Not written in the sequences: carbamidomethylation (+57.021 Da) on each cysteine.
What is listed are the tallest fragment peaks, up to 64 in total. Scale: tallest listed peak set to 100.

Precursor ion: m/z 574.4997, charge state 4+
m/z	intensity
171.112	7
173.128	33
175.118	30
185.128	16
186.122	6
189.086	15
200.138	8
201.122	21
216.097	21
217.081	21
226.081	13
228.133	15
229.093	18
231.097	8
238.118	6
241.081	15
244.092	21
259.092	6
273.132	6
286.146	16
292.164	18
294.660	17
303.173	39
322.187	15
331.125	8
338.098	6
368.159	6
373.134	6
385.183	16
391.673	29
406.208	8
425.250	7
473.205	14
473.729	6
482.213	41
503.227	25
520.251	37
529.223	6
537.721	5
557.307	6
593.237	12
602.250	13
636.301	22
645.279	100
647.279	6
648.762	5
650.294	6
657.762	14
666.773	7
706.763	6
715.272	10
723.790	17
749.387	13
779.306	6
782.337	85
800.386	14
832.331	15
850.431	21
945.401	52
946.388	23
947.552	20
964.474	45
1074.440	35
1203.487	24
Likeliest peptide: YKNNISENEEEYHYCFR
Certainty: 99%
Molecular formula: C100H139N27O34S | Precursor mass error: -0.1 ppm | Explained intensity: 71% | Bonds covered: 13 of 16 | Order not fixed by the main ion series: Y1-K2, I5-E7
Marked peaks:
171.112	7	n/a
173.128	33	int IS-28
175.118	30	y1
185.128	16	n/a
186.122	6	n/a
189.086	15	int SE-28
200.138	8	int NI-28
201.122	21	int IS
216.097	21	int EN-28
217.081	21	int SE
226.081	13	int EN-18
228.133	15	int NI
229.093	18	int NN
231.097	8	int EE-28
238.118	6	n/a
241.081	15	int EE-18
244.092	21	int EN
259.092	6	int EE
273.132	6	n/a
286.146	16	n/a
292.164	18	b2
294.660	17	n/a
303.173	39	n/a
322.187	15	y2
331.125	8	int SEN
338.098	6	n/a
368.159	6	n/a
373.134	6	int ENE
385.183	16	n/a
391.673	29	y5(2+)
406.208	8	b3
425.250	7	n/a
473.205	14	y6(2+)
473.729	6	n/a
482.213	41	y3
503.227	25	b4-17
520.251	37	b4
529.223	6	n/a
537.721	5	y7(2+)
557.307	6	n/a
593.237	12	y8-18(2+)
602.250	13	y8(2+)
636.301	22	n/a
645.279	100	y4
647.279	6	n/a
648.762	5	n/a
650.294	6	n/a
657.762	14	y9-18(2+)
666.773	7	y9(2+)
706.763	6	n/a
715.272	10	y10-17(2+)
723.790	17	y10(2+)
749.387	13	n/a
779.306	6	y11-18(2+)
782.337	85	y5
800.386	14	n/a
832.331	15	n/a
850.431	21	n/a
945.401	52	y6
946.388	23	y6 M+1
947.552	20	n/a
964.474	45	n/a
1074.440	35	y7
1203.487	24	y8

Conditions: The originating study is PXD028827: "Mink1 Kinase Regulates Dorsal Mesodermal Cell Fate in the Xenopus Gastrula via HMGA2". The sample material stems from Xenopus tropicalis. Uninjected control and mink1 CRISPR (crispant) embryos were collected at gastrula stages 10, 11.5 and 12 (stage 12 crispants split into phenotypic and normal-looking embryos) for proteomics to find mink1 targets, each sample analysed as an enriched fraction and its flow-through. The sample: material: whole embryo lysate, soluble fraction; genotype: mink1 crispant; treatment: Cas9 with mink1 sgRNA injection; time: stage 12. Data were collected on LTQ Orbitrap Elite.